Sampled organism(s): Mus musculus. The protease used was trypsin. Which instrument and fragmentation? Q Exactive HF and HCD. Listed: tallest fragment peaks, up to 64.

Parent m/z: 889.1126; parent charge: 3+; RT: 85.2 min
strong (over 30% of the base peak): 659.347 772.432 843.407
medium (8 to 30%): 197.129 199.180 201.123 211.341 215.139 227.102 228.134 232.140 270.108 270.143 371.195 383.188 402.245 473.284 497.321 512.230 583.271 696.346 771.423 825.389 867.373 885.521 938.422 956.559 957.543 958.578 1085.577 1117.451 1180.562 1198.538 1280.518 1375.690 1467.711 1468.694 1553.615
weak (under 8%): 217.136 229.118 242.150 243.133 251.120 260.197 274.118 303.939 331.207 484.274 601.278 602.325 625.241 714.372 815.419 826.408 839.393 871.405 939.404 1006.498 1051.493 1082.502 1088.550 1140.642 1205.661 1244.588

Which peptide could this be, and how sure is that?
AGLEITEEPEEPGDLEALLGEAAVGR
Assignment confidence: 99%

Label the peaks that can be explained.
m/z 232.140: y2
m/z 331.207: y3
m/z 402.245: y4
m/z 473.284: y5
m/z 602.325: y6
m/z 659.347: y7
m/z 772.432: y8
m/z 885.521: y9
m/z 956.559: y10
m/z 1085.577: y11
m/z 242.150: b3
m/z 371.195: b4
m/z 484.274: b5
m/z 714.372: b7
m/z 843.407: b8
m/z 1198.538: b11
m/z 696.346: b7-H2O
m/z 825.389: b8-H2O
m/z 1051.493: b10-H2O
m/z 815.419: a8
m/z 197.129: int. IT-H2O
m/z 201.123: int. DL-CO
m/z 215.139: int. IT
m/z 227.102: int. EP
m/z 228.134: int. AVG
m/z 229.118: int. DL
m/z 243.133: int. LE
m/z 270.108: int. PGD
m/z 583.271: int. PGDLEA
m/z 625.241: int. PEEPGD

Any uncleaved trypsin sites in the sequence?
No, none.

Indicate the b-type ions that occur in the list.
b3, b4, b5, b7, b8 and b11.

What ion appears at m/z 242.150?
m/z 242.150 corresponds to b3, i.e. the first 3 residues (AGL), charge 1+.

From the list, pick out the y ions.
y2, y3, y4, y5, y6, y7, y8, y9, y10 and y11.